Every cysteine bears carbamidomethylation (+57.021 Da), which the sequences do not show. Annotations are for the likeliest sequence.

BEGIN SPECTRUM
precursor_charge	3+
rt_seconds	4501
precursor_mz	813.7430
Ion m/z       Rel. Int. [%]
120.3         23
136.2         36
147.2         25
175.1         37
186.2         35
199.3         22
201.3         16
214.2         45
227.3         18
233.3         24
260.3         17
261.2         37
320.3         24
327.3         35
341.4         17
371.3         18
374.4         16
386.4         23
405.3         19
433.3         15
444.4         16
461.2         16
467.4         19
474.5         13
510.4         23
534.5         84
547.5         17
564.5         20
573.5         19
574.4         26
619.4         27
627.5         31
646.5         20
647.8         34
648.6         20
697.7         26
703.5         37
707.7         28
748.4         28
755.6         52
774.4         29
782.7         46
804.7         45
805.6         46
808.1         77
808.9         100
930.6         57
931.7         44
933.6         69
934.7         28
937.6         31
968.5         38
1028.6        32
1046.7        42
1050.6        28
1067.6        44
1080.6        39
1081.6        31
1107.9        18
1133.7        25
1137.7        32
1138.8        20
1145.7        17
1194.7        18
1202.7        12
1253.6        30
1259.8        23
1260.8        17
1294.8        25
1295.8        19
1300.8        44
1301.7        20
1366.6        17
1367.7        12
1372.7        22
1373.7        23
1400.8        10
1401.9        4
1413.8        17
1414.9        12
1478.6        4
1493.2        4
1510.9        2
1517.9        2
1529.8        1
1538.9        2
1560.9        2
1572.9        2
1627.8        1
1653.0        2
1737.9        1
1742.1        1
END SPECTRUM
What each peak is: F immonium at 120.3; b3^2 at 136.2; y1 at 175.1; a2 at 186.2; b2 at 214.2; b4 at 386.4; b9^2 at 467.4; y9^2 at 534.5; b11-18^2 at 564.5; b11^2 at 573.5; y5 at 574.4; y11^2 at 619.4; b6 at 646.5; y12^2 at 647.8; y13^2 at 697.7; y6 at 703.5; b15^2 at 755.6; y15^2 at 782.7; p-18^3 at 808.1; y8 at 930.6; y8 13C at 931.7; b9 or b18^2 at 933.6; b10-18 at 1028.6; b10 at 1046.7; y9-17 at 1050.6; y9 at 1067.6; b11 at 1145.7; b12 at 1202.7; b13 at 1259.8; b13 13C at 1260.8; y12 at 1294.8; y12 13C at 1295.8; b14 at 1372.7; b14 13C at 1373.7
Assignment: RGGDFIDDGLVGGIHNIEGGWVR
Match confidence: near certain
Modifications: none | Elemental formula: C107H163N33O33 | Calculated mass: 2438.2091 Da | Precursor mass error: -0.8 ppm | Intensity explained: 50% | Backbone bonds with an ion: 15 of 22 | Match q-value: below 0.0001

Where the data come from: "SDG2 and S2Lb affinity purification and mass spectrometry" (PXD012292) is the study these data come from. Biological source: Arabidopsis thaliana. Sample details: material: seedlings; time: 10 days old. The peptides result from digestion with trypsin. MS instrument: Orbitrap Fusion. MS2 resolution: low (0.5 m/z tolerance).